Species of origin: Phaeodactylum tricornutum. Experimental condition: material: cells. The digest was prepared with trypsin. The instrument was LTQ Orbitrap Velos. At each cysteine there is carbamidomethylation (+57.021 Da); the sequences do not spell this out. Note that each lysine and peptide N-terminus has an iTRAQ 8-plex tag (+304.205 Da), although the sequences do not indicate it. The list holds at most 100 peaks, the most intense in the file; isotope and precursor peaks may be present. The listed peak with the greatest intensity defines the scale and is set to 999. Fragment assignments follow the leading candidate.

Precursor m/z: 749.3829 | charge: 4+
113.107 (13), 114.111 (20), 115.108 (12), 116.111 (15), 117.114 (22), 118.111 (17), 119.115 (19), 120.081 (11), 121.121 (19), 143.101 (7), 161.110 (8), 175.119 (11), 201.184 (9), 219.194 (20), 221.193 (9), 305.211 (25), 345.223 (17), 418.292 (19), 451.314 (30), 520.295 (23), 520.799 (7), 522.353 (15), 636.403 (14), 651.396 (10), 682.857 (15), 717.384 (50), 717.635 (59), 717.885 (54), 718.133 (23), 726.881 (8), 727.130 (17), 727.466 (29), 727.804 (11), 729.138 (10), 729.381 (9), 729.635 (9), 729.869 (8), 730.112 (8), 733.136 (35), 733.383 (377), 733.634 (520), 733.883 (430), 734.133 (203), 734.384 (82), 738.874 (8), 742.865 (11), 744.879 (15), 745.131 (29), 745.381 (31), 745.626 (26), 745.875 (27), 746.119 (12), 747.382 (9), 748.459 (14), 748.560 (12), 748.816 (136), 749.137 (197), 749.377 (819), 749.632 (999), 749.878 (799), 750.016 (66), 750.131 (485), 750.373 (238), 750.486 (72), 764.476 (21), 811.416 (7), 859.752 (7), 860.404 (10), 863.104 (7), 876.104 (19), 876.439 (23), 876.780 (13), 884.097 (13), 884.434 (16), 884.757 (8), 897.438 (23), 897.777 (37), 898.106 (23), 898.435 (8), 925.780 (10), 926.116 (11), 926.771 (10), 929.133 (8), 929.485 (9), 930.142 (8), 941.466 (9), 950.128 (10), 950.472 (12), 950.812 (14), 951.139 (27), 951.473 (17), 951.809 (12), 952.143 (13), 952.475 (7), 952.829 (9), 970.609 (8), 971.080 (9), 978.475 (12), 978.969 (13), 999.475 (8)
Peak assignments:
175.119,y1
345.223,y3
520.295,y6++
859.752,y19+++
418.292,b1
682.857,b9++
747.382,b10++
978.475,b14++
884.097,b17+++
742.865,y10-NH3++
929.485,b6-NH3
738.874,b10-NH3++
733.383,prec-CH4SO++++
744.879,prec-H2O++++
745.131,prec-NH3++++
749.377,prec++++
305.211,intact tag
113.107,reporter ion
114.111,reporter ion
115.108,reporter ion
116.111,reporter ion
117.114,reporter ion
118.111,reporter ion
119.115,reporter ion
121.121,reporter ion
520.799,y6++ 13C
733.634,prec-CH4SO++++ 13C
733.883,prec-CH4SO++++ 13C2
734.133,prec-CH4SO++++ 13C3
745.381,prec-NH3++++ 13C
745.626,prec-NH3++++ 13C2
745.875,prec-NH3++++ 13C3
749.632,prec++++ 13C
749.878,prec++++ 13C2
750.131,prec++++ 13C3
884.434,b17+++ 13C
978.969,b14++ 13C
Hits:
1) LAEQAERFDEM[Oxidation]VTDM[Oxidation]KDVAR (prob. 0.90)
Theoretical neutral mass: 2993.5048 Da
Mass error: -0.8 ppm
Intensity explained: 75%
Protein match: 14-3-3 domain-containing protein (PTTT1_LOCUS22223, A0A8J9X2B9)
Protein positions: 12-31
Species: Phaeodactylum tricornutum
Measured neutral mass: 2993.502 Da
Order not shown by the fragments: A2-D9, M11-D14, M15-D17, V18-A19